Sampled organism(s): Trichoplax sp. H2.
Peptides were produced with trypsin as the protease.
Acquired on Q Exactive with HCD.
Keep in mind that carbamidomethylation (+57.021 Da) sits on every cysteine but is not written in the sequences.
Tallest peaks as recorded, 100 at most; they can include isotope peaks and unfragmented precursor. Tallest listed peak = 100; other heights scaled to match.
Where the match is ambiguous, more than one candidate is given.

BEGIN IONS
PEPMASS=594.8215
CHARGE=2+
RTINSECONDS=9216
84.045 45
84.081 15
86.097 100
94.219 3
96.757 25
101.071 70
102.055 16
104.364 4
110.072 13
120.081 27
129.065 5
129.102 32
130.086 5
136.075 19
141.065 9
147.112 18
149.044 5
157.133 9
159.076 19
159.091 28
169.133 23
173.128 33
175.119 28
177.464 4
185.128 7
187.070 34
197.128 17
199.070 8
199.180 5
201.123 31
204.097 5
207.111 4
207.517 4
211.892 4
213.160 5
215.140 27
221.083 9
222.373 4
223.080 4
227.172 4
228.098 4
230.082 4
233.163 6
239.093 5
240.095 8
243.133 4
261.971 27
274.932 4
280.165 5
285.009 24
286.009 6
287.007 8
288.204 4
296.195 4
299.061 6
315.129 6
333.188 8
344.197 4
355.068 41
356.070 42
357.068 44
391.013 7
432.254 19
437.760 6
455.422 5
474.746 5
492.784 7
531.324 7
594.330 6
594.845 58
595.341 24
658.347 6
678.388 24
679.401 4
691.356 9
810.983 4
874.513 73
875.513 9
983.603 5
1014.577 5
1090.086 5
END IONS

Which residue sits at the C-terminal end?
R, that is, arginine.

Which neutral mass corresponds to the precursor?
With 1.00728 as the proton mass, (m/z − 1.00728) × 2 = 1187.628 Da.

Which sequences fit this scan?
#1 GEQPVFVVTGR | secure

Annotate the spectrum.
874.513 -> y_8, 101.071 -> Q immonium, 84.045 -> E-H2O immonium, 187.070 -> b_2, 175.119 -> y_1, 120.081 -> F immonium, 678.388 -> y_6, 432.254 -> y_4, 159.076 -> a_2, 102.055 -> E immonium, 875.513 -> y_8 13C, 333.188 -> y_3, 492.784 -> y_9-H2O++, 531.324 -> y_5, 315.129 -> b_3, 437.760 -> y_8++, 344.197 -> int. PVF